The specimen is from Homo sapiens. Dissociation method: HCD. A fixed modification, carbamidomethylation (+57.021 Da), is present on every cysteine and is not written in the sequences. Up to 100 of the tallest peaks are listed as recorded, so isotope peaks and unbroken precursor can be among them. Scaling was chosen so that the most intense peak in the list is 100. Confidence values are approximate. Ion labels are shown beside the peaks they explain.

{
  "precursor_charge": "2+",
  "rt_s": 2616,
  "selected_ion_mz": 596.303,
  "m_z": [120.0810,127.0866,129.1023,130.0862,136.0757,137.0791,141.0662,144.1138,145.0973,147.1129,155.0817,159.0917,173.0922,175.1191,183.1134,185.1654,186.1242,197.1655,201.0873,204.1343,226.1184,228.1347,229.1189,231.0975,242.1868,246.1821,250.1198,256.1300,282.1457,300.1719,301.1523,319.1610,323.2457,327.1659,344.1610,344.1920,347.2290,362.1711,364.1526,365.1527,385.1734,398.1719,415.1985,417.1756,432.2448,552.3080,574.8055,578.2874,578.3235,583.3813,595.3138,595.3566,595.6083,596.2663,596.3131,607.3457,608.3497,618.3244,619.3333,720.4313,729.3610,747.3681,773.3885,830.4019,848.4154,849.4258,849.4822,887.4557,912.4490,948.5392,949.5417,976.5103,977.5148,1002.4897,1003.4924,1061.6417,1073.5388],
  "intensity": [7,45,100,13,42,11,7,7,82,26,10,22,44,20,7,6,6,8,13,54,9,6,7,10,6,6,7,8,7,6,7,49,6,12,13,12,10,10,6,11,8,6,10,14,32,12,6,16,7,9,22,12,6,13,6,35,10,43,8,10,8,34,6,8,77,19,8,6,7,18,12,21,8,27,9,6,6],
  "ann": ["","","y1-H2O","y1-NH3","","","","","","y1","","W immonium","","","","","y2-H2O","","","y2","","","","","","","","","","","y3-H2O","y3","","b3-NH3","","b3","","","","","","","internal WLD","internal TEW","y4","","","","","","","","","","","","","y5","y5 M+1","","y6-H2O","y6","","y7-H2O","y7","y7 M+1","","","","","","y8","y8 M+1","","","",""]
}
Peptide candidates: {"(carb)-TAKTEWLDGK": 0.95}
PTMs: carbamylation on the N-terminus
Molecular formula: C52H82N14O18
Matched intensity: 45%
Bond coverage: 8 of 9
Order not shown by the fragments: T1-A2